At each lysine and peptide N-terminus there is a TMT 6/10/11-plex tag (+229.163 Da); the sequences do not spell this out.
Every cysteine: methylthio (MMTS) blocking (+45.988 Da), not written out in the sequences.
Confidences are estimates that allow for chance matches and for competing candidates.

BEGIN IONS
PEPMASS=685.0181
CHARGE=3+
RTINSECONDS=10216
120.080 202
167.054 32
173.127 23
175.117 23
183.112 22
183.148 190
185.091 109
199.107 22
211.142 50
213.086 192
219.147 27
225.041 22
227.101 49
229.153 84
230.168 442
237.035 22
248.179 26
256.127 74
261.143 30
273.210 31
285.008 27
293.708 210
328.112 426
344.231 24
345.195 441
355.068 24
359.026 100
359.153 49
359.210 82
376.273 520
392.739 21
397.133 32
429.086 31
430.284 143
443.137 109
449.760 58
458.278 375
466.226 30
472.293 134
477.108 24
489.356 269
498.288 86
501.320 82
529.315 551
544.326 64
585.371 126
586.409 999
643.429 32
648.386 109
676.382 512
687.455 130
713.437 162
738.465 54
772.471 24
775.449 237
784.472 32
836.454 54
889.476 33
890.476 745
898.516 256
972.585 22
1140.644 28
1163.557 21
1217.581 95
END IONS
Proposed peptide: DLAFVDPDDCTPLK (prob. 0.99)
Error: +0.5 ppm; Matched intensity: 79%; Precursor neutral mass: 2052.032 Da; Order taken from the database: P7-D9
Annotated peaks: {"imm. F": 120.080, "internal-PL-CO": 183.148, "internal-DP-CO": 185.091, "internal-TP": 199.107, "internal-PL": 211.142, "internal-DP": 213.086, "tag ion": 230.168, "y3(2+)": 293.708, "internal-DPD": 328.112, "y4(2+)": 344.231, "b1": 345.195, "y1": 376.273, "a2": 430.284, "internal-DPDD": 443.137, "b2": 458.278, "internal-PDDC": 477.108, "y2": 489.356, "a3": 501.320, "b3": 529.315, "y3": 586.409, "a4": 648.386, "b4": 676.382, "y4": 687.455, "b5": 775.449, "y5": 836.454, "b6": 890.476, "y8": 1163.557, "b9": 1217.581}

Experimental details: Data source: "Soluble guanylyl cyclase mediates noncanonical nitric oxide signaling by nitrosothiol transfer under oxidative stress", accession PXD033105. Organisms in this study: Mus musculus and Rattus norvegicus. Proteins were proteolysed with trypsin. Measured on Q Exactive HF.